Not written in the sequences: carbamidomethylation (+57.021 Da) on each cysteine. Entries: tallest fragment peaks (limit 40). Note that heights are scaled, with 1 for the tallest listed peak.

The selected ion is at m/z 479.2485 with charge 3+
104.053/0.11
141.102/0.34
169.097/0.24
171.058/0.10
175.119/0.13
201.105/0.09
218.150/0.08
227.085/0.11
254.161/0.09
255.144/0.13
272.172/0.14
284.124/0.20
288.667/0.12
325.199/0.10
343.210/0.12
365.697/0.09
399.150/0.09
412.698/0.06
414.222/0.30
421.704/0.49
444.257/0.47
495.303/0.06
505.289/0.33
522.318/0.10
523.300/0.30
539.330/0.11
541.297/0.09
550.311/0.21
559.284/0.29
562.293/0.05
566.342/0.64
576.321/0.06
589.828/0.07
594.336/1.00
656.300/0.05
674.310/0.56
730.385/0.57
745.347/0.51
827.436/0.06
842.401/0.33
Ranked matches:
1) RPAPTAPADDTAPR, secure, 99%
Modifications: none
Molecular formula: C60H98N20O21
Precursor error: +1.5 ppm
Bonds covered: 11 of 13
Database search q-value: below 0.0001
From protein: N-acetylglucosamine-6-phosphate deacetylase (nagD, Q0RCK1)
Protein positions: 290-303
Measured neutral mass: 1434.724 Da
Fragment matches:
104.053/0.11 = ?
141.102/0.34 = int PA-CO
169.097/0.24 = int PA
171.058/0.10 = ?
175.119/0.13 = y1
201.105/0.09 = ?
218.150/0.08 = ?
227.085/0.11 = ?
254.161/0.09 = b2
255.144/0.13 = y2-NH3
272.172/0.14 = y2
284.124/0.20 = int PAD
288.667/0.12 = b6-H2O^2+
325.199/0.10 = b3
343.210/0.12 = y3
365.697/0.09 = ?
399.150/0.09 = int PADD
412.698/0.06 = y8-H2O^2+
414.222/0.30 = ?
421.704/0.49 = y8^2+
444.257/0.47 = y4
495.303/0.06 = a5
505.289/0.33 = b5-H2O
522.318/0.10 = ?
523.300/0.30 = b5
539.330/0.11 = ?
541.297/0.09 = ?
550.311/0.21 = ?
559.284/0.29 = y5
562.293/0.05 = ?
566.342/0.64 = a6
576.321/0.06 = b6-H2O
589.828/0.07 = ?
594.336/1.00 = b6
656.300/0.05 = y6-H2O
674.310/0.56 = y6
730.385/0.57 = ?
745.347/0.51 = y7
827.436/0.06 = ?
842.401/0.33 = y8

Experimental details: The sample was obtained from Frankia alni ACN14a. Experimental condition: strain: ACN14a. Protein digestion was performed with trypsin. Analysis was carried out on Q Exactive.